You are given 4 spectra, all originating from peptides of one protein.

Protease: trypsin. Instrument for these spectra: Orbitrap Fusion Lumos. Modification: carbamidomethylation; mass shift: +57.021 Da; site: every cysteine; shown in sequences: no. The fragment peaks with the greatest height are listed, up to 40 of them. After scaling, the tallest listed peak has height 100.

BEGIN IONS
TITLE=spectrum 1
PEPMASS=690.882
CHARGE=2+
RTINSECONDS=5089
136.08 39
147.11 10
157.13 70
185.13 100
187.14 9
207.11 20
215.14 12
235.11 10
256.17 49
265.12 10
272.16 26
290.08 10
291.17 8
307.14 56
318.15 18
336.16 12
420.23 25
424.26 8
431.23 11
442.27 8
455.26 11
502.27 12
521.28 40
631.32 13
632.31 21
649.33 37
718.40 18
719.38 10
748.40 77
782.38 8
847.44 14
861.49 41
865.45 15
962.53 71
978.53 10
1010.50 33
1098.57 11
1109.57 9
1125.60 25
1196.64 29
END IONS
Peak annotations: {"136.08": "immonium Y", "147.11": "y1", "157.13": "a2", "185.13": "b2", "187.14": "internal-TI-CO", "207.11": "internal-AY-CO", "215.14": "internal-TI", "235.11": "internal-AY", "256.17": "b3", "265.12": "internal-YT", "307.14": "y2", "318.15": "internal-AYT-H2O", "336.16": "internal-AYT", "420.23": "y3", "442.27": "internal-TIVQ", "502.27": "b5-H2O", "521.28": "y4", "631.32": "y5-H2O", "632.31": "y5-NH3", "649.33": "y5", "748.40": "y6", "861.49": "y7", "962.53": "y8", "1125.60": "y9", "1196.64": "y10"}
Candidates: {"ALAYTIVQTLCK": 0.99}

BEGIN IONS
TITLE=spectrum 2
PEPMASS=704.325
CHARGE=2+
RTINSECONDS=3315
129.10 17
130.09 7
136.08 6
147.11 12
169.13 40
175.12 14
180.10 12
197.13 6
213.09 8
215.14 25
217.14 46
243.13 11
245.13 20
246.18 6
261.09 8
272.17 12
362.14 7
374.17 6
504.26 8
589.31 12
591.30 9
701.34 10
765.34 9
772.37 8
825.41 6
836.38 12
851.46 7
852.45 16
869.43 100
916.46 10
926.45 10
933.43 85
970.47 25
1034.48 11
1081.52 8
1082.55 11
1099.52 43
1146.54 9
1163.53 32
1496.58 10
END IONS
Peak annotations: {"175.12": "y1", "217.14": "a2", "245.13": "b2", "272.17": "y2", "362.14": "internal-MET", "374.17": "b3", "504.26": "y4", "701.34": "y6-CH4SO", "765.34": "y6", "836.38": "y7", "869.43": "y8-CH4SO", "933.43": "y8", "970.47": "y9-CH4SO", "1034.48": "y9", "1099.52": "y10-CH4SO", "1163.53": "y10"}
Candidates: {"LMETPANM(ox)MTPR": 0.95}

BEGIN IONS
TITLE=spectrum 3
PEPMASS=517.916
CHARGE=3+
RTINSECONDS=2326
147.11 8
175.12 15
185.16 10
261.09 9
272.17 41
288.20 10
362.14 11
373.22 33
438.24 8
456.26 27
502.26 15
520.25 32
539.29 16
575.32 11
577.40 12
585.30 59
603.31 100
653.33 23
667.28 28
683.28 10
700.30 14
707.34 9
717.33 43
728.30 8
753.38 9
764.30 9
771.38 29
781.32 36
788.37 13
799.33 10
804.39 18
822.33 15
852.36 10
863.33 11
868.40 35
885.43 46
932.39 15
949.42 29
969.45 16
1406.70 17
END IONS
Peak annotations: {"175.12": "y1", "261.09": "internal-ME", "272.17": "y2", "362.14": "internal-MET", "373.22": "b3", "456.26": "y4-CH4SO", "502.26": "b4", "520.25": "y4", "575.32": "a5", "585.30": "b5-H2O", "603.31": "b5", "667.28": "y5", "717.33": "y6-CH4SO", "753.38": "b7-H2O", "764.30": "y6-NH3", "781.32": "y6", "852.36": "y7", "868.40": "b8-NH3", "885.43": "b8", "932.39": "y8-NH3", "949.42": "y8"}
Candidates: {"KLMETPANM(ox)M(ox)TPR": 0.99}

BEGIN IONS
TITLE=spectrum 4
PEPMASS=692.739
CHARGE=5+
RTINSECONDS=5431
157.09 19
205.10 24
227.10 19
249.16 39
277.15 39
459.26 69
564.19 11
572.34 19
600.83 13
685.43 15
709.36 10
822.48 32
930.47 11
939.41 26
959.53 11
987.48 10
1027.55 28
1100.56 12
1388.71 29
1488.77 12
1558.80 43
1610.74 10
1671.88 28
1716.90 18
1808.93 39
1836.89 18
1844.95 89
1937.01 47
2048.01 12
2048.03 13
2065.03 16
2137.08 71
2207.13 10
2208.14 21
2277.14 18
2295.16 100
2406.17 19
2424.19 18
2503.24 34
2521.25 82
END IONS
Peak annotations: {"227.10": "internal-PE", "249.16": "a2", "277.15": "b2", "459.26": "y4", "572.34": "y5", "685.43": "y6", "709.36": "b6", "822.48": "y7", "939.41": "b8", "959.53": "y8", "1388.71": "y11", "1558.80": "y13", "1671.88": "y14", "1808.93": "y15", "1937.01": "y17", "2048.03": "y18-H2O", "2137.08": "y19", "2208.14": "y20", "2277.14": "y21-H2O", "2295.16": "y21", "2406.17": "y22-H2O", "2424.19": "y22", "2503.24": "y23-H2O", "2521.25": "y23"}
Candidates: {"IYVEGFDDPESAAEGAHLAVWENHHLLPNTK": 0.99}

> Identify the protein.
Cytosol aminopeptidase (g.23115, A0A1B6EK62, Cuerna arida).

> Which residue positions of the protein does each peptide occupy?
IYVEGFDDPESAAEGAHLAVWENHHLLPNTK (162-192), KLMETPANMMTPR (226-238), LMETPANMMTPR (227-238), ALAYTIVQTLCK (239-250).

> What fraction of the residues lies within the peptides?
They account for 56 of the protein's 561 residues (10%).